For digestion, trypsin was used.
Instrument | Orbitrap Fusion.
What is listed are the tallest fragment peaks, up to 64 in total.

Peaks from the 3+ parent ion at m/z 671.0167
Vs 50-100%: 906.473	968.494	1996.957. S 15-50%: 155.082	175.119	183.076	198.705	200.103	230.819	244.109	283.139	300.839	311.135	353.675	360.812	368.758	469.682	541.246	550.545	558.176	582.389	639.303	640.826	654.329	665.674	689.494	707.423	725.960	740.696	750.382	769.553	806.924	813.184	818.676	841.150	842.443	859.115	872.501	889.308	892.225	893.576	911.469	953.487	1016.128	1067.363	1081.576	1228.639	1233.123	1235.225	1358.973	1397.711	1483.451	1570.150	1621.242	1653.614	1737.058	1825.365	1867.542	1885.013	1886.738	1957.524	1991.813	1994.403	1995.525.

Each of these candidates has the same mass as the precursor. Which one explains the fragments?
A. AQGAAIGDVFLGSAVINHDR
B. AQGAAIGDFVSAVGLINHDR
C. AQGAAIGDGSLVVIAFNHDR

A, that is, AQGAAIGDVFLGSAVINHDR. A count of matched b and y ions gives 12 for A, 9 for B and 7 for C.

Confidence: confident
Marked peaks: 906.473 (y18^2+), 968.494 (y9), 200.103 (b2), 183.076 (b2-17), 750.382 (y14^2+), 806.924 (y15^2+), 1081.576 (y10), 842.443 (y16^2+), 911.469 (y8), 175.119 (y1), 654.329 (y5), 1228.639 (y11), 311.135 (b4-17), 541.246 (y4)